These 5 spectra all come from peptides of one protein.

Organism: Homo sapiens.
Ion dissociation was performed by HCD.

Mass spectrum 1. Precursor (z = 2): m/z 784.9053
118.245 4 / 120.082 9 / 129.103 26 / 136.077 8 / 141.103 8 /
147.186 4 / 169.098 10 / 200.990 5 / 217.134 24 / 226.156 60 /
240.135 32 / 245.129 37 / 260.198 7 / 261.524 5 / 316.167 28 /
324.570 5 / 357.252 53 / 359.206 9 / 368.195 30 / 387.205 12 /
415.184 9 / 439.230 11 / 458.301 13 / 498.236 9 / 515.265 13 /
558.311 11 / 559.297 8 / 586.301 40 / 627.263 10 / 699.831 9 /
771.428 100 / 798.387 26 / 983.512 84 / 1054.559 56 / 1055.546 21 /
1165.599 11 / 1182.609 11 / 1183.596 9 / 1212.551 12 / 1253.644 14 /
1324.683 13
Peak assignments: 120.082 is immonium F; 141.103 is int PA-CO; 169.098 is int PA; 217.134 is a2; 226.156 is int PK; 240.135 is int PAA; 245.129 is b2; 260.198 is y2; 316.167 is b3; 357.252 is y3; 368.195 is int PAAQ; 387.205 is b4; 415.184 is int PSET; 439.230 is int PAAQA; 458.301 is y4; 498.236 is b5-NH3; 515.265 is b5; 558.311 is a6; 586.301 is b6; 627.263 is int PDPSET; 771.428 is y7; 798.387 is b8; 983.512 is y9; 1054.559 is y10; 1182.609 is y11; 1212.551 is b12; 1253.644 is y12; 1324.683 is y13
Best hit: FPAAQAPDPSETPKI (99%)

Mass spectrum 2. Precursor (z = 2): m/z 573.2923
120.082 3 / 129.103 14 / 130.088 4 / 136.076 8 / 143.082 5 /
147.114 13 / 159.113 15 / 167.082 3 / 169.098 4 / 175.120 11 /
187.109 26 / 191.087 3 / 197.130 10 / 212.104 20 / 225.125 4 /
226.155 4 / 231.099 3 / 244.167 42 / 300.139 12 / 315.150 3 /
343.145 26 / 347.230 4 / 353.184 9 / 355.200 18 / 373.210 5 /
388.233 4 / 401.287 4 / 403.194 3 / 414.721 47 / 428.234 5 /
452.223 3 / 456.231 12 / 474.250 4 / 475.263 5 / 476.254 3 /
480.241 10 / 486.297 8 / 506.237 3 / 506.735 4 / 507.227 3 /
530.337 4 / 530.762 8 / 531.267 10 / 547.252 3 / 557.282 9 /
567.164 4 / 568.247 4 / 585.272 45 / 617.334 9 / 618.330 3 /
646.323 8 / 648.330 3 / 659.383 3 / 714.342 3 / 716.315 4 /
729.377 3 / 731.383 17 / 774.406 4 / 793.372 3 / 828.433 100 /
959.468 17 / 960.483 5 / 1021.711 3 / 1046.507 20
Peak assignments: 129.103 is y1-H2O; 130.088 is y1-NH3; 147.114 is y1; 159.113 is a2; 169.098 is b2-H2O; 187.109 is b2; 212.104 is int PN; 226.155 is y2-H2O; 244.167 is y2; 300.139 is b3-H2O; 343.145 is int MPN; 355.200 is y3-H2O; 373.210 is y3; 414.721 is y7²⁺; 456.231 is int PNML; 480.241 is y8²⁺; 486.297 is y4; 585.272 is int PNMLE; 617.334 is y5; 731.383 is y6; 828.433 is y7; 959.468 is y8; 1046.507 is y9
Best hit: VSMPNMLEPK (99%)

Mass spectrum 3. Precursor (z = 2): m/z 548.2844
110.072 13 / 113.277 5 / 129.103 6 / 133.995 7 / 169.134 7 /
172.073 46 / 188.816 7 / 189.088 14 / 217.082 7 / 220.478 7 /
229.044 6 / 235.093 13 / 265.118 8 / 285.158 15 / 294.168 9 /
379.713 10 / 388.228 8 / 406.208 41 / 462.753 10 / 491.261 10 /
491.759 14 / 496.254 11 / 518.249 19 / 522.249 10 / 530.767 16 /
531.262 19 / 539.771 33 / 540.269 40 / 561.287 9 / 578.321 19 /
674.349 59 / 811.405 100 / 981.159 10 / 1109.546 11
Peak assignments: 110.072 is immonium H; 172.073 is b2; 189.088 is int ST; 217.082 is y2-H2O; 235.093 is y2; 285.158 is b3; 294.168 is int HR; 406.208 is y7²⁺; 462.753 is y8²⁺; 491.261 is y9²⁺; 518.249 is y5; 539.771 is precursor-NH3²⁺; 540.269 is precursor-NH3²⁺ M+1; 561.287 is b5-NH3; 578.321 is b5; 674.349 is y6; 811.405 is y7
Best hit: NGLHRPVSTD (99%)

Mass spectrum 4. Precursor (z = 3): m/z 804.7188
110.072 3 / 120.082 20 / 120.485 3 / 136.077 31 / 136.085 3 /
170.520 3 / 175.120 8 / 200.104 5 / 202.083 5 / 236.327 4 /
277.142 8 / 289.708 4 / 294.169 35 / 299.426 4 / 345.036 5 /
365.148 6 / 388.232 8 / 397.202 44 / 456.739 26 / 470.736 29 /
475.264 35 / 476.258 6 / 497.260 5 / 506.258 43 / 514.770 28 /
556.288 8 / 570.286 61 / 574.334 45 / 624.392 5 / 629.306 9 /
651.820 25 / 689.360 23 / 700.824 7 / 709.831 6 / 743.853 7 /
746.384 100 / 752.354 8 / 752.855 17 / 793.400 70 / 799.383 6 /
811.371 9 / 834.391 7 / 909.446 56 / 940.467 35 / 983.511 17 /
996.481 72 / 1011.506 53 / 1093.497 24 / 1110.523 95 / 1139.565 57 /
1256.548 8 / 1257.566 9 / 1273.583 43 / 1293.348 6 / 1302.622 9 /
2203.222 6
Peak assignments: 110.072 is immonium H; 120.082 is immonium F; 136.077 is immonium Y; 175.120 is y1; 200.104 is int AQ; 202.083 is int NS; 277.142 is b2-NH3; 294.169 is b2; 365.148 is int YNS; 388.232 is y4; 397.202 is b7²⁺; 470.736 is b8²⁺; 475.264 is y5; 506.258 is b9²⁺; 570.286 is b10²⁺; 574.334 is y6; 651.820 is b11²⁺; 689.360 is y7; 746.384 is y8; 752.354 is b13²⁺; 793.400 is b7; 909.446 is y9; 940.467 is b8; 983.511 is a9; 996.481 is y10; 1011.506 is b9; 1093.497 is y11-NH3; 1110.523 is y11; 1139.565 is b10; 1256.548 is y12-NH3; 1273.583 is y12; 1302.622 is b11
Best hit: HRPVSTDFAQYNSYGDVSGGVR (99%)

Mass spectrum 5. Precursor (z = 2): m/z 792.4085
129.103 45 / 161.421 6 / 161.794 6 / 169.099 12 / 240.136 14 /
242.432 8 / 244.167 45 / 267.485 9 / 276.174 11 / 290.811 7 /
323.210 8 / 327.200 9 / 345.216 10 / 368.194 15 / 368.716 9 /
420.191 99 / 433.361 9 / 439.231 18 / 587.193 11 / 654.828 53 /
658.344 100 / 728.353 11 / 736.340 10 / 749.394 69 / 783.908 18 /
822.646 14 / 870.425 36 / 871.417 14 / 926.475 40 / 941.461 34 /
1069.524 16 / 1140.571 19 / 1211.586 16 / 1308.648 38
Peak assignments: 129.103 is y1-H2O; 169.099 is int PA; 240.136 is int PAA; 244.167 is y2; 276.174 is b2; 327.200 is y3-H2O; 345.216 is y3; 368.194 is int PAAQ; 439.231 is int PAAQA; 654.828 is y13²⁺; 658.344 is y6; 728.353 is y14²⁺; 783.908 is precursor-NH3²⁺; 870.425 is y8; 926.475 is b9; 941.461 is y9; 1069.524 is y10; 1140.571 is y11; 1211.586 is y12; 1308.648 is y13
Best hit: KFPAAQAPDPSETPK (99%)

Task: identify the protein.
Actin-binding LIM protein 1 (ABLIM1, O14639).

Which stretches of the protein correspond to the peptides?
KFPAAQAPDPSETPK (549-563), FPAAQAPDPSETPKI (550-564), NGLHRPVSTD (662-671), HRPVSTDFAQYNSYGDVSGGVR (665-686), VSMPNMLEPK (705-714).

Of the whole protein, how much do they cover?
51 of the 778 residues, or 7%.